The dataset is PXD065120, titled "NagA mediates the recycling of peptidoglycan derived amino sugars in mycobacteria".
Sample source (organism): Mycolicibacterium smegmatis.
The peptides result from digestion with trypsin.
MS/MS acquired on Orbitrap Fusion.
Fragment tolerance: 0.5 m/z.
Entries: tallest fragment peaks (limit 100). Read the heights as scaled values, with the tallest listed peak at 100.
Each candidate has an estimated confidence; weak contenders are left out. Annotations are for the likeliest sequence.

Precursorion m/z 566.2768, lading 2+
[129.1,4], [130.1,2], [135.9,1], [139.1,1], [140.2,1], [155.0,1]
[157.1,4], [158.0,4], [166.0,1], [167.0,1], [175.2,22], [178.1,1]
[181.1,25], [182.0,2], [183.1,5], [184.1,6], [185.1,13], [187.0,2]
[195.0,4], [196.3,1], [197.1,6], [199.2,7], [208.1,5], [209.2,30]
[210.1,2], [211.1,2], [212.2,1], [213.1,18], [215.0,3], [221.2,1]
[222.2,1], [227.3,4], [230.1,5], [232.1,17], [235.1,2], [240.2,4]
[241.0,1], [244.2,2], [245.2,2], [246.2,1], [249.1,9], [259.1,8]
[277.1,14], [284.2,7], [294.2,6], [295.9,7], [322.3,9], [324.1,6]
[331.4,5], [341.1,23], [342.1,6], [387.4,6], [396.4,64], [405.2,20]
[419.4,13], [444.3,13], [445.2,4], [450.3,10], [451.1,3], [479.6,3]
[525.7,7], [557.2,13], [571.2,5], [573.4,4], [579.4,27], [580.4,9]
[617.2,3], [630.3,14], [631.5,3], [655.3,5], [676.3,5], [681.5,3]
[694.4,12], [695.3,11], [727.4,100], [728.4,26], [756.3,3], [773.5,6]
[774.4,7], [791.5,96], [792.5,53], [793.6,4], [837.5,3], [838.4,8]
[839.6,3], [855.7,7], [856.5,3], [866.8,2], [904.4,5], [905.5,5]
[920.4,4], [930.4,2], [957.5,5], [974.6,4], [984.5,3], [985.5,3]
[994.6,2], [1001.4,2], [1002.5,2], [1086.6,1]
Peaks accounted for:
- y1 +R, 175.2
- y2 +G, 232.1
- y3 +V, 331.4
- y4 +L, 444.3
- y5 +E, 573.4
- y6 +G, 630.3
- y7 +P, 727.4
- y9 +EQ, 984.5
- b2 +M[Oxidation]E, 277.1
- b3 +Q, 405.2
- b9, 957.5
- y1-H2O, 157.1
- y8-H2O, 837.5
- y8-H2O 2+, 419.4
- b2-H2O, 259.1
- a2, 249.1
- p-H2O 2+, 557.2
- y4 M+1, 445.2
- y6 M+1, 631.5
- y7 M+1, 728.4
Potential peptides:
1. M[Oxidation]EQPGELVGR, probability 99%
Chemical formula: C46H78N14O17S
Explained intensity: 32%
Bonds covered: 9 of 9
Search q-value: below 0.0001
Order taken from the database: none